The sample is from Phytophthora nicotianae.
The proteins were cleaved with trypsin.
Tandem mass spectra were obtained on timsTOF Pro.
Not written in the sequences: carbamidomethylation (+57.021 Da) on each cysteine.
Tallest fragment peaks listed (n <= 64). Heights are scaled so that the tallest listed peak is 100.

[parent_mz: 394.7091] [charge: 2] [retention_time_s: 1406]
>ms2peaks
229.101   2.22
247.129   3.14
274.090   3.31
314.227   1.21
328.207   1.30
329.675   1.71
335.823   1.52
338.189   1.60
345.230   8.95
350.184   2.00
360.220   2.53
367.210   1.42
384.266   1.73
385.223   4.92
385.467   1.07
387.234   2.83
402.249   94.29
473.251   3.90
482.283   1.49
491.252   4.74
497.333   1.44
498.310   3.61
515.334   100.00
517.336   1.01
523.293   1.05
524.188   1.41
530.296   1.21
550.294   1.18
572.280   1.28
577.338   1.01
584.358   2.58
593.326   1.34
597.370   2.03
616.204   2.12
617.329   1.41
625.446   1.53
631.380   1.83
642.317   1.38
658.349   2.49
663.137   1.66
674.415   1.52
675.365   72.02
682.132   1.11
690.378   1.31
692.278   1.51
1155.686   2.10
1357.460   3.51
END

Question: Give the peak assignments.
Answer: {"y3 +GIR": 345.230, "y4 +G": 402.249, "y5 +L": 515.334, "y6 +C": 675.365, "y6(2+)": 338.189, "b2 +[+42.0106]-AC": 274.090, "y3-NH3": 328.207, "y4-NH3": 385.223, "y5-NH3": 498.310, "y6-NH3": 658.349, "y6-NH3(2+)": 329.675}

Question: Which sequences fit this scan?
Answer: [+42.0106]-ACLGGIR
Probability correct: 0.99
Close rivals: n/a

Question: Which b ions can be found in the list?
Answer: b2.

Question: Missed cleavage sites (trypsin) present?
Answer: The peptide contains none.

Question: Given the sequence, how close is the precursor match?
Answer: Expected m/z 394.7078; deviation +3.3 ppm.